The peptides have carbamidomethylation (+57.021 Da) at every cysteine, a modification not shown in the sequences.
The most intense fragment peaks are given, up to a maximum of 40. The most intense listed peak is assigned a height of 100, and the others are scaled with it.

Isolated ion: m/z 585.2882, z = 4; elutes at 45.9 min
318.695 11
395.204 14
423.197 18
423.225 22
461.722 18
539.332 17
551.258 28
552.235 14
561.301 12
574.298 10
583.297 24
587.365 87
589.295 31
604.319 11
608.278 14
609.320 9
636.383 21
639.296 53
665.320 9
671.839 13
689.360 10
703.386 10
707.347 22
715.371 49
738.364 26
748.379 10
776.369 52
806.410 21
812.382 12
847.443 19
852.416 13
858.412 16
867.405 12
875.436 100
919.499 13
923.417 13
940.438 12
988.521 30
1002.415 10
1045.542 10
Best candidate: KENKIDELVESGEEVSEFEK
Match probability: 90%
Chemical formula: C100H160N24O40
Calculated monoisotopic mass: 2337.1224 Da
Mass error: +0.6 ppm
Matched intensity: 14%
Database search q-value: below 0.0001
Observed mass: 2337.124 Da
Stretches of unproven order: K1-G12, S16-E17, F18-K20
Fragment matches:
y(3) 423.225
y(5) 639.296
b(12)(2+) 671.839
y(6) 738.364
y(7) 867.405

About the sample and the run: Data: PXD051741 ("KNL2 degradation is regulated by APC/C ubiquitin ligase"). The analysed material came from Arabidopsis thaliana. The sample: extract: IgG bead affinity purification, in-gel tryptic digest. Proteolysis was carried out with trypsin. The data come from maXis.